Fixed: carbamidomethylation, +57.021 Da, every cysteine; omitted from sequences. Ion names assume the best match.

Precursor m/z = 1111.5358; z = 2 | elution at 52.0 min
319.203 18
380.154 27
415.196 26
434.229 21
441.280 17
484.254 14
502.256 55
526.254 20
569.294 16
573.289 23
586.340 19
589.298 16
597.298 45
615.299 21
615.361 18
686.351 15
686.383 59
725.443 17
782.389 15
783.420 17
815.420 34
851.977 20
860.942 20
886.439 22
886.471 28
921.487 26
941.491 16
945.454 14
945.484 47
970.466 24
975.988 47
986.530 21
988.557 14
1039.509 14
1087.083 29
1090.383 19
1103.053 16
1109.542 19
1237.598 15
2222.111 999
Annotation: [(319.203, "y3"), (434.229, "y4"), (597.298, "y5"), (945.484, "y8"), (1237.598, "y10"), (860.942, "y15^2+"), (975.988, "y17^2+"), (502.256, "b5"), (686.383, "b7"), (815.420, "b8"), (886.471, "b9"), (484.254, "b5-H2O"), (886.439, "b16-NH3^2+"), (1103.053, "prec-NH3^2+"), (2222.111, "prec")]
Proposed peptide: TAVTELAEAVEYYGKYDTAK
Reliability: strong, 90%
Modified residues: none | Theoretical neutral mass: 2221.0790 Da | Precursor mass error: -9.9 ppm | Cleavages seen: 10 of 19 | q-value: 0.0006 | Neutral mass: 2221.057 Da | Residues whose order the peaks leave open: T1-V3, T4-E5, L6-A7, E11-Y12, Y13-K15, T18-K20

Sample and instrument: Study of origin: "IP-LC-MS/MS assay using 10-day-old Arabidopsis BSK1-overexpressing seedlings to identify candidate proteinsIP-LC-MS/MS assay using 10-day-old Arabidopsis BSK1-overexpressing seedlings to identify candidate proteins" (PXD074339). The sample was sourced from Arabidopsis thaliana. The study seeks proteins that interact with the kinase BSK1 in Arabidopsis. Recorded for this sample: material: seedlings; time: 10 days; extract: anti-GFP immunoprecipitation. Peptides were produced with trypsin as the protease. Acquired on timsTOF Pro with CID.